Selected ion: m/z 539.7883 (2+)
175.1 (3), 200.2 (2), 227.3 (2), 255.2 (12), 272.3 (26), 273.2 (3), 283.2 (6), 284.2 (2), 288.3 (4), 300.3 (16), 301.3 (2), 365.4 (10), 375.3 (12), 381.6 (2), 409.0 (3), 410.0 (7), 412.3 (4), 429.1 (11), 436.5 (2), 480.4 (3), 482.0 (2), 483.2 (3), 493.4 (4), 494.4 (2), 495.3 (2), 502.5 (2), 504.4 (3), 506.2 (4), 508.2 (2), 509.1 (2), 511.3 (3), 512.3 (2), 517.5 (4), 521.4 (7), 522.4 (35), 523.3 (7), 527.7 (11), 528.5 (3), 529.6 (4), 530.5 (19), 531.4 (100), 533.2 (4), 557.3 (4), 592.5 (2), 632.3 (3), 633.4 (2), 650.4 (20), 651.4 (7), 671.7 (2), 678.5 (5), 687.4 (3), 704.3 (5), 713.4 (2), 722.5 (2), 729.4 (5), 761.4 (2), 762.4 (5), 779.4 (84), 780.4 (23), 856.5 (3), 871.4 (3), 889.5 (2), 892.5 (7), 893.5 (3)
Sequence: WLEQFSLR, 0.99
Mods: none | Precursor mass error: +1.2 ppm | Explained intensity: 54% | Bonds covered: 7 of 7 | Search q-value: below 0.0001
Ion assignments: [(175.1, "y_1+"), (272.3, "a_2+"), (288.3, "y_2+"), (300.3, "b_2+"), (375.3, "y_3+"), (429.1, "b_3+"), (504.4, "y_4-H2O+"), (522.4, "y_4+"), (523.3, "y_4+ 13C"), (530.5, "parent-H2O++"), (557.3, "b_4+"), (650.4, "y_5+"), (651.4, "y_5+ 13C"), (687.4, "b_5-NH3+"), (704.3, "b_5+"), (761.4, "y_6-H2O+"), (762.4, "y_6-NH3+"), (779.4, "y_6+"), (780.4, "y_6+ 13C"), (892.5, "y_7+"), (893.5, "y_7+ 13C")]

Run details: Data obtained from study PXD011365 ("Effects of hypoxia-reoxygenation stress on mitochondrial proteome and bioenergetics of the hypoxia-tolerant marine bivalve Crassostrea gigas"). Sample origin: Magallana gigas. Protein cleavage by trypsin. Fragment masses are of low resolution, good to about 0.5 m/z.